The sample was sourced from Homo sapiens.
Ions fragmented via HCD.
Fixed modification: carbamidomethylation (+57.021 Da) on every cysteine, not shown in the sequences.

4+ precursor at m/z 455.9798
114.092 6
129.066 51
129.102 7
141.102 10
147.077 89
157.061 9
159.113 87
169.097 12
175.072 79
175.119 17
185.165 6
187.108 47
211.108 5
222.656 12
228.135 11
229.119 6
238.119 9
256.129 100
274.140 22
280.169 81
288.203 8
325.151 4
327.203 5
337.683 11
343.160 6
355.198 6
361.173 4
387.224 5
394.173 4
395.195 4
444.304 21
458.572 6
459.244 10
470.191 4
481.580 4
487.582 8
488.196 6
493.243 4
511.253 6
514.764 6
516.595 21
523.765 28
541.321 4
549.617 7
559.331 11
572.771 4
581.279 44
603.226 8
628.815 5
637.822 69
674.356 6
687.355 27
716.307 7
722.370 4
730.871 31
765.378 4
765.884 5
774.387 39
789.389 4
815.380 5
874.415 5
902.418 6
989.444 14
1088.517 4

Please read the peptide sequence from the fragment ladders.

The precursor ion at m/z 455.9798 carries charge 4+, so its neutral mass is 1819.890 Da.

From the C-terminus, the y series, with water plus one proton (19.018) as its origin:
y1 175.119: +156.101 = R
y2 288.203: +113.084 = L/I
y3 444.304: +156.101 = R
y4 559.331: +115.027 = D
y5 674.356: +115.025 = D
y6 789.389: +115.033 = D
Mass difference, last y ion to MH+: 1031.51 = a gap (residues unknown)

In the b series, reading runs from the N-terminus and begins at a proton (1.007):
b2 175.072: +174.065 = a gap consistent with S + S
b3 274.140: +99.068 = V
b4 361.173: +87.033 = S

Across the two ladders, b 361.173 to the complement of y 789.389: 671.34 = a gap (residues unknown)

Together the steps give <gap 174.065>VS<gap 671.34>DDDRLR, with each open stretch written as its mass. L is written for L/I.

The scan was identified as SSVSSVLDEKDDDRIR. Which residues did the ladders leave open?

SS accounts for the 174.065 gap (calc. 174.064).
SVLDEK accounts for the 671.34 gap (calc. 671.349).
Whole peptide: calculated 1819.891 Da, measured 1819.890.

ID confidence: high, 99%
Fragment ions: 175.119 [y1]; 288.203 [y2]; 444.304 [y3]; 222.656 [y3(2+)]; 559.331 [y4]; 280.169 [y4(2+)]; 674.356 [y5]; 337.683 [y5(2+)]; 789.389 [y6]; 395.195 [y6(2+)]; 459.244 [y7(2+)]; 523.765 [y8(2+)]; 581.279 [y9(2+)]; 637.822 [y10(2+)]; 687.355 [y11(2+)]; 458.572 [y11(3+)]; 730.871 [y12(2+)]; 487.582 [y12(3+)]; 774.387 [y13(2+)]; 516.595 [y13(3+)]; 549.617 [y14(3+)]; 175.072 [b2]; 274.140 [b3]; 361.173 [b4]; 541.321 [y4-H2O]; 514.764 [y8-H2O(2+)]; 572.771 [y9-NH3(2+)]; 628.815 [y10-H2O(2+)]; 765.378 [y13-H2O(2+)]; 157.061 [b2-H2O]; 256.129 [b3-H2O]; 343.160 [b4-H2O]; 815.380 [b15-NH3(2+)]; 147.077 [a2]; 159.113 [internal SV-CO]; 169.097 [internal SV-H2O]; 187.108 [internal SV]; 229.119 [internal LD]; 387.224 [internal SSVL]; 488.196 [internal DEKD]; 765.884 [y13-H2O(2+) M+1]